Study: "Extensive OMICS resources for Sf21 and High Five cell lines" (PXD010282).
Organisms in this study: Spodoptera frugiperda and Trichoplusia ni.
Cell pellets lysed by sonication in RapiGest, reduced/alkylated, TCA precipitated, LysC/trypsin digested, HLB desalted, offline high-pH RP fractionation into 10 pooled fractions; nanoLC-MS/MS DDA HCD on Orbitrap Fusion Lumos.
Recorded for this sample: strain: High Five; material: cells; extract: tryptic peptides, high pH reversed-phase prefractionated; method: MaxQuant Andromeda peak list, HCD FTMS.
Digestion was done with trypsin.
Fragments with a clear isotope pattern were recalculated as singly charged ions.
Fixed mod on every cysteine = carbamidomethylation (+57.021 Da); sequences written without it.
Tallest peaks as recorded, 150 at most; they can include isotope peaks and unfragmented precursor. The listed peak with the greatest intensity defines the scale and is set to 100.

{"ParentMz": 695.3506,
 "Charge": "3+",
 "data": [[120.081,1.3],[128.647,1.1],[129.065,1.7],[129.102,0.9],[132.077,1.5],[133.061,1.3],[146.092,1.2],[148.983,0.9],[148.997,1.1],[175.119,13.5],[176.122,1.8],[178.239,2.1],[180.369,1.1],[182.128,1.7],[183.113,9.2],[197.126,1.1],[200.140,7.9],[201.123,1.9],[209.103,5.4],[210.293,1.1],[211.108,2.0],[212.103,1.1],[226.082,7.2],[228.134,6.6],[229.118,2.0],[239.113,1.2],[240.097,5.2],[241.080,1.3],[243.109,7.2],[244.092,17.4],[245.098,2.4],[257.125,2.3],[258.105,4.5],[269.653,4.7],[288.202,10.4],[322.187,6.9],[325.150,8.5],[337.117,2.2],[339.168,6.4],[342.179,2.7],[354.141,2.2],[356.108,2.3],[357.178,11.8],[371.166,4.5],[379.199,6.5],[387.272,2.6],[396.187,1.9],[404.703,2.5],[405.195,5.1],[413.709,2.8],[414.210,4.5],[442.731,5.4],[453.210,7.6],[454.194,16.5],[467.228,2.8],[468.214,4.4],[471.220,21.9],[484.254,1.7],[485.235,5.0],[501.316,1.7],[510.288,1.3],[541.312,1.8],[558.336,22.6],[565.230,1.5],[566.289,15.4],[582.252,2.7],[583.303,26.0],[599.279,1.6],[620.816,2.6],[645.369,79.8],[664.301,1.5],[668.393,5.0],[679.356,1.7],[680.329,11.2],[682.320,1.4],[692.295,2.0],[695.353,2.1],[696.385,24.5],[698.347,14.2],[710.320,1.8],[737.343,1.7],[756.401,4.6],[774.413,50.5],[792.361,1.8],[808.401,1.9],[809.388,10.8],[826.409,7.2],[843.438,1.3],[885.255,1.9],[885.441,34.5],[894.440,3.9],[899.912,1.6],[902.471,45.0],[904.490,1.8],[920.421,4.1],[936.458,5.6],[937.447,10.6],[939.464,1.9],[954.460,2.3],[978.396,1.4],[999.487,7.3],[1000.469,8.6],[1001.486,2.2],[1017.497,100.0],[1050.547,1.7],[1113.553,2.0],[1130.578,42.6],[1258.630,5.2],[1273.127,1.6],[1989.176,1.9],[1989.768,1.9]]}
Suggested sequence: QVNELNQQLDQESGNVLR
Estimated confidence: 99%
Alternatives: none close
PTMs: none | Elemental formula: C85H142N28O33 | Calculated mass: 2083.0294 Da | Precursor error: +0.3 ppm | Matched intensity: 78% | Backbone bonds with an ion: 15 of 17 | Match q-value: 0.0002 | Protein match: Structural maintenance of chromosomes protein (LOC113492451, A0A7E5VBM4) | Residues: 280-297
Peak assignments:
m/z 175.119: y1
m/z 176.122: y1 iso1
m/z 200.140: a2
m/z 201.123: int LD-CO
m/z 211.108: b2-NH3
m/z 226.082: int NE-H2O
m/z 228.134: b2
m/z 229.118: int LD
m/z 243.109: int NQ
m/z 244.092: int NE
m/z 245.098: int NE iso1
m/z 257.125: int QQ
m/z 288.202: y2
m/z 325.150: b3-NH3
m/z 339.168: int NEL-H2O
m/z 342.179: b3
m/z 357.178: int NEL
m/z 371.166: int NQQ
m/z 379.199: y7-NH3++
m/z 387.272: y3
m/z 442.731: y8-H2O++
m/z 453.210: b4-H2O
m/z 454.194: b4-NH3
m/z 471.220: b4
m/z 484.254: int LNQQ
m/z 485.235: int ELNQ
m/z 501.316: y4
m/z 541.312: y5-NH3
m/z 558.336: y5
m/z 566.289: b5-H2O
m/z 620.816: y11-H2O++
m/z 645.369: y6
m/z 680.329: b6-H2O
m/z 695.353: prec+++
m/z 698.347: b6
m/z 756.401: y7-H2O
m/z 774.413: y7
m/z 808.401: b7-H2O
m/z 809.388: b7-NH3
m/z 826.409: b7
m/z 885.441: y8-NH3
m/z 902.471: y8
m/z 936.458: b8-H2O
m/z 937.447: b8-NH3
m/z 954.460: b8
m/z 999.487: y9-H2O
m/z 1000.469: y9-NH3
m/z 1017.497: y9
m/z 1113.553: y10-NH3
m/z 1130.578: y10
m/z 1258.630: y11